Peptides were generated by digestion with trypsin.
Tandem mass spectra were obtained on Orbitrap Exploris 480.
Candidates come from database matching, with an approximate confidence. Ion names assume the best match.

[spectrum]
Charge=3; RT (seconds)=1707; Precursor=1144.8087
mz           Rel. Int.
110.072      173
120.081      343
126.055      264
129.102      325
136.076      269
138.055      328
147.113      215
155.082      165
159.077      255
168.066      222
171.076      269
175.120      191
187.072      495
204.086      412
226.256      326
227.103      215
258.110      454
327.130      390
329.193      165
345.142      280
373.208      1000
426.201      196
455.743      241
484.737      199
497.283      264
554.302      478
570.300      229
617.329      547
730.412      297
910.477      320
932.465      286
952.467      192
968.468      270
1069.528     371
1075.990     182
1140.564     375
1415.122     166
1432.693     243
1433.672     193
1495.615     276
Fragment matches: 147.113 (y1+ +K), 373.208 (y3+ +PE), 617.329 (y5+ +PF), 730.412 (y6+ +L), 932.465 (y8+ +SD), 1069.528 (y9+ +H), 1140.564 (y10+ +A), 1075.990 (y19++), 187.072 (b2+ +GE), 258.110 (b3+ +A), 345.142 (b4+ +S), 129.102 (y1-H2O+), 327.130 (b4-H2O+), 426.201 (b5-H2O+), 159.077 (a2+), 227.103 (PE internal), 110.072 (Imm-H), 120.081 (Imm-F)
First choice: GEASVC[+57.0215]SEDW[+31.9898]ESGEEFTC[+57.0215]TVAHSDLPFPEK
Confidence: 0.35
Could also be: none in contention
Measured neutral mass: 3431.404 Da